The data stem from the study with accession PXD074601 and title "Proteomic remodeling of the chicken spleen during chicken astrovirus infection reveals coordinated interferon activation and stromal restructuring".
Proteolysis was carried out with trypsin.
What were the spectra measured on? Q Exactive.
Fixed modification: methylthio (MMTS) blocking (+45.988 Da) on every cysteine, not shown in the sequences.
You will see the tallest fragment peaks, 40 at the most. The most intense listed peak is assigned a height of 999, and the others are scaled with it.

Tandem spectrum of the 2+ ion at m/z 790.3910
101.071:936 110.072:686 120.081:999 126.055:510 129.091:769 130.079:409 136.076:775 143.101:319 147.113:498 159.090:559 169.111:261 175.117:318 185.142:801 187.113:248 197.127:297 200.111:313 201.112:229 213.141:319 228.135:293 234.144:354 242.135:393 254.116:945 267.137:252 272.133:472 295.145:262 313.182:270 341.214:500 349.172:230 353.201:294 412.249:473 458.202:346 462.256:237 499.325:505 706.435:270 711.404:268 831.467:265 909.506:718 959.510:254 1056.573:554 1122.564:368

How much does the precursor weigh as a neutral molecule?
Neutral mass = 2 × (m/z − 1.00728) = 1578.767 Da.

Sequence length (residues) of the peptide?
12 residues long.

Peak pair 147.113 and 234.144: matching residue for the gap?
The separation is 87.031, consistent with serine (S) at residue mass 87.032.

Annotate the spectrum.
y1 +K	147.113
y2 +S	234.144
y3 +D	349.172
y4 +L	462.256
y7 +LQQ	831.467
y8 +Q	959.510
y9 +Y	1122.564
b3 +[Acetyl]-TQW	458.202
b2-H2O	254.116
imm(Q)	101.071
imm(Y)	136.076
imm(W)	159.090

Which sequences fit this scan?
- [Acetyl]-TQWYQLQQLDSK (confidence 0.99)

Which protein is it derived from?
Signal transducer and activator of transcription (STAT1, A0A8V0YP10), residues 28 to 39; it is shared, with other genes numbering 1.

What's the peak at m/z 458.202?
That's b3 at m/z 458.202, in other words the first 3 residues (TQW), charge 1+.

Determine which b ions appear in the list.
b3.

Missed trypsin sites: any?
No.